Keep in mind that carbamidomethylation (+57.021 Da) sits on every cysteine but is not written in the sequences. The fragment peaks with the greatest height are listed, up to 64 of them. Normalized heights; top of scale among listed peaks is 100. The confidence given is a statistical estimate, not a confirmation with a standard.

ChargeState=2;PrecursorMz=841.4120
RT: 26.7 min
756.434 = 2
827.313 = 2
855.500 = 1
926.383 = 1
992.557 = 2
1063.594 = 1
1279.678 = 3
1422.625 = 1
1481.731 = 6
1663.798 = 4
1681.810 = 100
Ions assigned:
756.434 → y6
855.500 → y7
992.557 → y8
1063.594 → y9
1279.678 → y11
1481.731 → y13
827.313 → b8
926.383 → b9
1422.625 → b13
1681.810 → precursor
Top candidate: AESDTDAHVYSFVLK
How sure: firm
Molecular formula: C75H112N18O26 | Share of listed intensity explained: 97% | Cleavages seen: 7 of 14 | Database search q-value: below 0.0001

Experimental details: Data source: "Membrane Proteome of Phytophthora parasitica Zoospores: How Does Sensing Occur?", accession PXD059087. Species of origin: Phytophthora nicotianae. Recorded for this sample: material: zoospore flagella membrane fraction; time: zoospore stage; medium: V8 liquid medium, then 2% water agar for 7 days, zoospores released in water; extract: membrane-enriched (Mem-PER), SDS-PAGE gel band in-gel tryptic digest. The protein sample was treated with trypsin for digestion. Acquisition was done on timsTOF Pro.